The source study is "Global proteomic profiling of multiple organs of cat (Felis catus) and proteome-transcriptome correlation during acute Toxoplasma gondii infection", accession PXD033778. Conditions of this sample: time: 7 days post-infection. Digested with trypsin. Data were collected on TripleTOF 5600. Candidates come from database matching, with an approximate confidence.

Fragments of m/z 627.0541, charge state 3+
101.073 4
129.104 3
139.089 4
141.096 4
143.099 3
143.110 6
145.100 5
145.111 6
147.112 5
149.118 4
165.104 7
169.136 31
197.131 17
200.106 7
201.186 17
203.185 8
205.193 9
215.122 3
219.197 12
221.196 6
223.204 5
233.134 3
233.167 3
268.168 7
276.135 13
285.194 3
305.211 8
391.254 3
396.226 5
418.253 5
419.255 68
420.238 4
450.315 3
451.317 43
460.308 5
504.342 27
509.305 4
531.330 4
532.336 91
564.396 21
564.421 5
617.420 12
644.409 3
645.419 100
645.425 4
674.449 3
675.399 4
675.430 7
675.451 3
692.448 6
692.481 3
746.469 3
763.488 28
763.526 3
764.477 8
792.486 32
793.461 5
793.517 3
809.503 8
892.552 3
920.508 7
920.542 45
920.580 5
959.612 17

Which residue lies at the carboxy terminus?
Lysine [K].

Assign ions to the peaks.
451.317	y1 +K[+304.2054]
564.396	y2 +L
692.448	y3 +Q
763.488	y4 +A
959.612	y6 +PV
419.255	b1 +[+304.2054]-N
532.336	b2 +L
645.425	b3 +L
792.486	b4 +F
920.542	b5 +Q
674.449	y3-H2O
675.430	y3-NH3
746.469	y4-NH3
391.254	a1
504.342	a2
617.420	a3
892.552	a5
509.305	int PVAQL
305.211	tag ion

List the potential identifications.
#1 [+304.2054]-NLLFQPVAQLK[+304.2054]	0.99